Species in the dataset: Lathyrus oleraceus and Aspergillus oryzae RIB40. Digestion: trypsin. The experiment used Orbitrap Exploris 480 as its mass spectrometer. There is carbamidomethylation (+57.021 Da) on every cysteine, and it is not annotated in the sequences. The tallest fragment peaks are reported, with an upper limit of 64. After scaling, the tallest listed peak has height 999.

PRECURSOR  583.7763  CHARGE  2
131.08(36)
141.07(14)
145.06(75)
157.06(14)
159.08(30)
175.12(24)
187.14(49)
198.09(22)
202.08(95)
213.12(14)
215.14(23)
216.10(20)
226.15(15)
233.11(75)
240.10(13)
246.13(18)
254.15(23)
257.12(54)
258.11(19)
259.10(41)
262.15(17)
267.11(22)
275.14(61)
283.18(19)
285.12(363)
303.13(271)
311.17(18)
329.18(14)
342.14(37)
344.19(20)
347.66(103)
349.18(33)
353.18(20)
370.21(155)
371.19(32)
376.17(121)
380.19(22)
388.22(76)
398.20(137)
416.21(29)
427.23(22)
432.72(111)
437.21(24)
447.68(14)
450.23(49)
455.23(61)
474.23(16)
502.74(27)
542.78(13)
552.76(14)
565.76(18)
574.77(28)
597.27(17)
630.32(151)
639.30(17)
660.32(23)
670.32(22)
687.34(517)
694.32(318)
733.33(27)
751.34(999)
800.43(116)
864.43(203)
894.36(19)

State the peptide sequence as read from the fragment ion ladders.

With a charge of 2+, the precursor at m/z 583.7763 amounts to 1165.538 Da as a neutral molecule.

Take water plus a proton (19.018) as the start and read the y series from the C-terminus:
y1 175.12: +156.10 = R
y2 262.15: +87.03 = S
y3 349.18: +87.03 = S
y4 450.23: +101.05 = T
y5 597.27: +147.04 = M(+15.99)
y6 694.32: +97.05 = P
y7 751.34: +57.02 = G
y8 864.43: +113.09 = L/I
The last y ion falls 302.12 short of MH+, which corresponds to a gap, left open

b fragments, read from the N-terminus, starting with one proton (1.007):
b2 145.06: +144.05 = a mass that would fit G + S
b3 202.08: +57.02 = G
b4 303.13: +101.05 = T
b5 416.21: +113.08 = L/I

Combined: [gap 144.05]GTLGPM[+15.9949]TSSR. These steps give only the mass of each gap. Read L as L or I.

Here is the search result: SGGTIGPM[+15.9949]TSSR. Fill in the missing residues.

SG accounts for the 144.05 gap (calc. 144.053).
Its calculated mass is 1165.540 Da, and the precursor gives 1165.538.

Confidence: very high
Fragment assignments: GT-CO internal = 131.08; GT-H2O internal = 141.07; b2 = 145.06; GT internal = 159.08; y1 = 175.12; TI-CO internal = 187.14; GGT-H2O internal = 198.09; b3 = 202.08; TI internal = 215.14; GGT internal = 216.10; y2 = 262.15; a4 = 275.14; b4-H2O = 285.12; b4 = 303.13; GGTI internal = 329.18; y6++ = 347.66; y3 = 349.18; y7++ = 376.17; a5 = 388.22; b5-H2O = 398.20; b5 = 416.21; y8++ = 432.72; y4 = 450.23; b6-H2O = 455.23; y9-H2O++ = 474.23; y10-H2O++ = 502.74; precursor-H2O++ = 574.77; y5 = 597.27; y6-CH4SO = 630.32; y7-CH4SO = 687.34; y6 = 694.32; y7-H2O = 733.33; y7 = 751.34; y8-CH4SO = 800.43; y8 = 864.43